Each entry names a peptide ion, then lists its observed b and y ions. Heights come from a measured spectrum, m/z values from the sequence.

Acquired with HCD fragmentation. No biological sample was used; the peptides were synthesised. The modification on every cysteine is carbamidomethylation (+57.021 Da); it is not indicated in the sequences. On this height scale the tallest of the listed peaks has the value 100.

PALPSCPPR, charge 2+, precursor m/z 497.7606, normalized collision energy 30
713.3399 = 100% [y6]
169.0972 = 63% [b2]
282.1812 = 18% [b3]
357.1736 = 15% [y6++]
826.4240 = 13% [y7]
897.4611 = 10% [y8]
413.7156 = 7% [y7++]
616.2872 = 6% [y5]
369.2245 = 4% [y3]
529.2551 = 2% [y4]
175.1190 = 1% [y1]
379.2340 = 1% [b4]
626.2966 = 1% [b6]
272.1717 = 1% [y2]
265.1312 = 1% [y4++]

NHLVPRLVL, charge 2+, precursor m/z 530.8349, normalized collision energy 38
809.5607 = 100% [y7]
696.4767 = 90% [y6]
252.1091 = 89% [b2]
597.4083 = 75% [y5]
365.1932 = 27% [b3]
473.8135 = 11% [y8++]
464.2616 = 5% [b4]
500.3555 = 4% [y4]
359.2114 = 4% [b6++]
132.1019 = 3% [y1]
231.1703 = 2% [y2]
415.7534 = 1% [b7++]
946.6196 = 1% [y8]
830.4995 = 1% [b7]
717.4155 = 1% [b6]

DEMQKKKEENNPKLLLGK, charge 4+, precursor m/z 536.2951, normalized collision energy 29
633.3679 = 100% [y16+++]
245.0768 = 32% [b2]
543.3865 = 23% [y5]
147.1128 = 21% [y1]
204.1343 = 19% [y2]
687.8195 = 17% [b11++]
627.8563 = 15% [y11++]
384.7707 = 14% [y7++]
589.6877 = 13% [y15+++]
547.0016 = 13% [y14+++]
666.0226 = 11% [b17+++]
317.2183 = 10% [y3]
444.7340 = 10% [b7++]
430.3024 = 10% [y4]
691.9037 = 10% [y12++]
800.3934 = 9% [b13++]
609.3207 = 9% [b15+++]
504.3032 = 8% [y13+++]
676.3821 = 7% [y17+++]
571.6260 = 6% [b14+++]
768.5342 = 6% [y7]
533.9313 = 5% [b13+++]
736.3459 = 5% [b12++]
647.0154 = 5% [b16+++]
630.7981 = 4% [b10++]
856.9354 = 4% [b14++]
755.9512 = 4% [y13++]
461.6049 = 4% [y12+++]
563.3350 = 4% [y10++]
913.4775 = 3% [b15++]

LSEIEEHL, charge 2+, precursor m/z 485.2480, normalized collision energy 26
856.4047 = 100% [y7]
769.3727 = 69% [y6]
640.3301 = 40% [y5]
201.1234 = 35% [b2]
527.2460 = 27% [y4]
269.1608 = 16% [y2]
838.3941 = 12% [b7]
398.2034 = 11% [y3]
330.1660 = 10% [b3]
428.7060 = 5% [y7++]
419.7007 = 4% [b7++]
132.1019 = 2% [y1]
443.2500 = 2% [b4]
385.1900 = 2% [y6++]
572.2926 = 1% [b5]
320.6687 = 1% [y5++]
264.1266 = 1% [y4++]

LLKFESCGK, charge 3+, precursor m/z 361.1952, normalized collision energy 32
727.3079 = 100% [y6]
451.1969 = 58% [y4]
364.1576 = 36% [y6++]
364.1649 = 36% [y3]
580.2396 = 30% [y5]
204.1343 = 29% [y2]
428.2051 = 23% [y7++]
147.1128 = 8% [y1]
855.4029 = 8% [y7]
484.7471 = 2% [y8++]
227.1754 = 2% [b2]
502.3388 = 1% [b4]